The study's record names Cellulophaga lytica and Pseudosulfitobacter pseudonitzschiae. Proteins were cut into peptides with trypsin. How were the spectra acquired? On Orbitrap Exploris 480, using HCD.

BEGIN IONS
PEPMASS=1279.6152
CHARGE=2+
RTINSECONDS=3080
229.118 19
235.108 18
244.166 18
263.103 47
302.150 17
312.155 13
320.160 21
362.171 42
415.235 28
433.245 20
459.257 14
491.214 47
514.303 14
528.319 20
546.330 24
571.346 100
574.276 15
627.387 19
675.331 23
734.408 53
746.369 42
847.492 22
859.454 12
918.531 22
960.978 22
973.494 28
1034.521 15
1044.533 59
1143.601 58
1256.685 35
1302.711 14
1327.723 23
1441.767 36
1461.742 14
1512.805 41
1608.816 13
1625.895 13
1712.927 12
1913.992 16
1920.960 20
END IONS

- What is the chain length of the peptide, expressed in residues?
  21 residues in total.

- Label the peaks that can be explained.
  571.35 y5, 734.41 y6 +Y, 847.49 y7 +L, 918.53 y8 +A, 1461.74 y12, 1608.82 y13 +F, 1920.96 y16 +PSQ, 960.98 y16(2+), 1034.52 y17(2+) +F, 263.10 b2 +DF, 362.17 b3 +V, 491.21 b4 +E, 235.11 a2, 312.16 internal PDV

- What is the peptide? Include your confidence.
  DFVEFPSQFNENWALYPDVLK - 0.99
Likely interfering peptide: FATILVNSSLANAIVANIATDNTPK (2+), giving 244.17 y2, 320.16 b3, 433.25 b4, 459.26 y4, 546.33 b5, 675.33 y6, 746.37 y7, 859.45 y8, 973.49 y9, 1044.53 y10, 1143.60 y11, 1256.69 y12, 1302.71 b13, 1327.72 y13, 1441.77 y14, 1512.81 y15, 1625.90 y16, 1712.93 y17, 1913.99 y19